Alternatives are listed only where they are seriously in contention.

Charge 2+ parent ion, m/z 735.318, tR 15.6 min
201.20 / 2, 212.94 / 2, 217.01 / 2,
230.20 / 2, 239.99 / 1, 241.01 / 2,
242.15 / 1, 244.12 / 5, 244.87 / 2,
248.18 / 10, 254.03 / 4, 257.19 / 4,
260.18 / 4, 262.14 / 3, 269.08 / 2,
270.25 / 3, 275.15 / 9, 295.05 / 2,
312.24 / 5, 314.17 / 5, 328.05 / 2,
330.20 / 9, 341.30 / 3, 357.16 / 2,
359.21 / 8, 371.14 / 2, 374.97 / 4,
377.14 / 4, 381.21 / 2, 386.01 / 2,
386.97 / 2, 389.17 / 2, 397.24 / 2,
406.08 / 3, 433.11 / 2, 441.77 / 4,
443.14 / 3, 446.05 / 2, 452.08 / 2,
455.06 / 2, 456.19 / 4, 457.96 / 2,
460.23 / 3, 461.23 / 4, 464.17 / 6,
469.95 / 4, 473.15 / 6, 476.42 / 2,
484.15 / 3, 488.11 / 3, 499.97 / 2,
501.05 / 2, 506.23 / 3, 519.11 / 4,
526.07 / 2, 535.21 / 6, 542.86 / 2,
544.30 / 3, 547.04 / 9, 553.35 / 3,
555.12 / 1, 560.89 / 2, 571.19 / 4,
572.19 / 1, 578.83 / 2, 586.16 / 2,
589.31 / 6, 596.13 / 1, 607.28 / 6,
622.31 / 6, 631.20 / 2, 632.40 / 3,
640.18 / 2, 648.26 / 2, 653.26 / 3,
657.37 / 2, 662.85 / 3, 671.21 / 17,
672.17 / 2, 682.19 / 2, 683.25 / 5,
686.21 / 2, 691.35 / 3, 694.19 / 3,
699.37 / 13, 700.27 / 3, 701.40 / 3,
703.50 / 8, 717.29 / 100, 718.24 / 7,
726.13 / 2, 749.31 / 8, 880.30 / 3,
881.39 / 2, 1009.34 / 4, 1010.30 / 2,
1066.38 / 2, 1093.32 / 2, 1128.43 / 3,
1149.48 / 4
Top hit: AGQGM(+15.99)EMTEDEKK [confident, 99%]
Mods: oxidation on M5
Share of listed intensity explained: 14%
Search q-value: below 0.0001
Protein match: FMN-dependent NADH:quinone oxidoreductase 1 (azoR1, O35022)
Location: 63-75
Species: Bacillus subtilis
Ion assignments: 275.15 -> y2 | 519.11 -> y4 | 749.31 -> y6 | 880.30 -> y7 | 1009.34 -> y8 | 671.21 -> y11²⁺ | 314.17 -> b4 | 461.23 -> b5 | 443.14 -> b5-H2O | 881.39 -> y7 iso1 | 1010.30 -> y8 iso1

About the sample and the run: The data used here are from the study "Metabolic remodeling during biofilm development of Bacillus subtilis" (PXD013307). The sample material stems from Bacillus subtilis subsp. subtilis NCIB 3610 = ATCC 6051 = DSM 10. The sample: strain: NCIB 3610; material: pellicle biofilm cells; time: 28 h. Proteolysis was carried out with trypsin. Fragmented by HCD. The fragment scans are low resolution (about ±0.5 m/z).